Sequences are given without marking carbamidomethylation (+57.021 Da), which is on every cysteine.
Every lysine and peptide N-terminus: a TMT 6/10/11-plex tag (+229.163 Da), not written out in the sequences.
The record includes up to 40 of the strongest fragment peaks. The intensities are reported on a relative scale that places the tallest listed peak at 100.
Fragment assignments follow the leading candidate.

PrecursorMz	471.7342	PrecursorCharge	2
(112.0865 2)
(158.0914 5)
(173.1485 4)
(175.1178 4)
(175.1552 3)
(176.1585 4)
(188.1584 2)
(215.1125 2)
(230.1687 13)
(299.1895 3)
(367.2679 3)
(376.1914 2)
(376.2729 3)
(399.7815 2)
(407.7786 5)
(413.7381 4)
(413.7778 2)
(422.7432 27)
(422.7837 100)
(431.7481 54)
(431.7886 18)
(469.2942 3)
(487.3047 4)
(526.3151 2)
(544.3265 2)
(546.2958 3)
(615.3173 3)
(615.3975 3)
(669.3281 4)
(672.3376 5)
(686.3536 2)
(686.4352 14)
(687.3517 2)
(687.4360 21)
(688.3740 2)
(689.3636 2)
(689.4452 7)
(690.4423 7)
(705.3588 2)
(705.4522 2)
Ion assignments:
| m/z | ion |
|---|---|
| 175.12 | y1 |
| 376.19 | y4 |
| 546.30 | y6 |
| 158.09 | y1-NH3 |
| 215.11 | y2-NH3 |
| 469.29 | b3-H3PO4 |
| 526.32 | b4-H3PO4 |
| 422.74 | precursor-H3PO4 2+ |
| 112.09 | imm R-NH3 |
| 230.17 | tag ion |
Likeliest peptide: S[Phospho]GLGSGR
Assignment confidence: probable, 90%
Modifications: phosphorylation on S1
Theoretical neutral mass: 941.4535 Da
Mass error: +0.4 ppm
Neutral mass: 941.454 Da

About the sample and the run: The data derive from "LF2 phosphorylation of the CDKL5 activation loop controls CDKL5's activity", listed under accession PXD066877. The sample was sourced from Chlamydomonas reinhardtii. Peptides were produced with trypsin as the protease. Spectra were acquired by HCD fragmentation.